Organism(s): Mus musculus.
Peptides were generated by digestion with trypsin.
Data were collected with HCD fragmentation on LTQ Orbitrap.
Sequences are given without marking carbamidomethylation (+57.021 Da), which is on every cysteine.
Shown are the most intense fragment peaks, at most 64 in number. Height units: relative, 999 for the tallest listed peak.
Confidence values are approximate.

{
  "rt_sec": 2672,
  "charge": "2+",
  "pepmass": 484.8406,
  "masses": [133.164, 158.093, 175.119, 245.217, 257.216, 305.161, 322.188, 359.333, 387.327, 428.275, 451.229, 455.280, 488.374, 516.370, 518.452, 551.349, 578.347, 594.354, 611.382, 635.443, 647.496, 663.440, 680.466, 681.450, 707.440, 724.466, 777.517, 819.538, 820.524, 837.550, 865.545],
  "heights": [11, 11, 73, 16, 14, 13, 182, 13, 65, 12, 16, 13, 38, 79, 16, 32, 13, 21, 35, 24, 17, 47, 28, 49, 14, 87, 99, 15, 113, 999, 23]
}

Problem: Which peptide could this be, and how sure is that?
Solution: [+32.0564]-VLIK[+32.0564]EFR
Certainty: 90%

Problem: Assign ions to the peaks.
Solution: y1-17 at 158.093 | y1 at 175.119 | b2 at 245.217 | y2-17 at 305.161 | y2 at 322.188 | int(LIK[+32.0564]) at 387.327 | y3 at 451.229 | int(LIK[+32.0564]E) at 516.370 | b4 at 518.452 | y4-17 at 594.354 | y4 at 611.382 | b5 at 647.496 | y5-17 at 707.440 | y5 at 724.466 | y6-18 at 819.538 | y6-17 at 820.524 | y6 at 837.550

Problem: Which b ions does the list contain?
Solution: b2, b4 and b5.

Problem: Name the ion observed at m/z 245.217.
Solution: Ion b2 is the peak at m/z 245.217: the first 2 residues (VL), charge 1+.